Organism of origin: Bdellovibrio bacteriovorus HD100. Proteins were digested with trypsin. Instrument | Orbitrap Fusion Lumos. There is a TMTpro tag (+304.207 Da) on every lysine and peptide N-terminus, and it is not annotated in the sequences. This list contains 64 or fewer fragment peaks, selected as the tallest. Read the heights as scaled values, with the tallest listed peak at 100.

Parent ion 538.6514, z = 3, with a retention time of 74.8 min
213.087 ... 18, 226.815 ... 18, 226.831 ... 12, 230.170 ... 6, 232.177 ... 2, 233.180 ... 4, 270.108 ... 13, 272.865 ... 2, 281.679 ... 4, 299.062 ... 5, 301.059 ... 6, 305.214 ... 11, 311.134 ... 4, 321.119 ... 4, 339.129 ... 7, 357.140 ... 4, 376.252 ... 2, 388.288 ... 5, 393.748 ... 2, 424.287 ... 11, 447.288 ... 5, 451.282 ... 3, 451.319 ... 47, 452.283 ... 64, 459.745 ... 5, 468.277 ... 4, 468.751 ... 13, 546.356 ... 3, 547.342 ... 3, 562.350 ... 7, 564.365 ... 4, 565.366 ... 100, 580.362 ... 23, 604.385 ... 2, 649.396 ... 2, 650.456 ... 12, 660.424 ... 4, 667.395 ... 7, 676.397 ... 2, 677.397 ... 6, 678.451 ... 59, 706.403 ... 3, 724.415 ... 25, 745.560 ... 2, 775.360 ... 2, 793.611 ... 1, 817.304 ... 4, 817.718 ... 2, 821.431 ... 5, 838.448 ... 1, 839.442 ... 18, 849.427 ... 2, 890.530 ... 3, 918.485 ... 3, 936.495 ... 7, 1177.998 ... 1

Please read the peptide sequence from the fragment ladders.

The precursor ion at m/z 538.6514 carries charge 3+, so its neutral mass is 1612.932 Da.

Reading the y ions from the C-terminus, with water plus a proton (19.018) as the start:
y1 451.319: +432.301 = K(+304.21)
y2 580.362: +129.043 = E
y3 667.395: +87.033 = S
y4 724.415: +57.020 = G
y5 839.442: +115.027 = D
y6 936.495: +97.053 = P
What is left from the last y ion to MH+: 677.44 = a gap that this step does not resolve

In the b series, reading runs from the N-terminus and begins at a proton (1.007):
b1 452.283: +451.276 = F with the terminal +304.21
b2 565.366: +113.083 = L/I
b3 678.451: +113.085 = L/I
b5 890.530: +212.079 = a gap that fits D + P (order open)

The spectrum matches FLLPDGSEK, whose calculated mass is 1612.932 Da. The ladders do not distinguish L from I.

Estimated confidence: 0.99
What each peak is: 451.32 -> y1 | 580.36 -> y2 | 667.40 -> y3 | 724.42 -> y4 | 839.44 -> y5 | 936.50 -> y6 | 468.75 -> y6++ | 452.28 -> b1 | 565.37 -> b2 | 678.45 -> b3 | 890.53 -> b5 | 562.35 -> y2-H2O | 281.68 -> y2-H2O++ | 706.40 -> y4-H2O | 821.43 -> y5-H2O | 918.49 -> y6-H2O | 459.75 -> y6-H2O++ | 424.29 -> a1 | 650.46 -> a3 | 213.09 -> int. PD | 270.11 -> int. PDG | 357.14 -> int. PDGS | 305.21 -> tag ion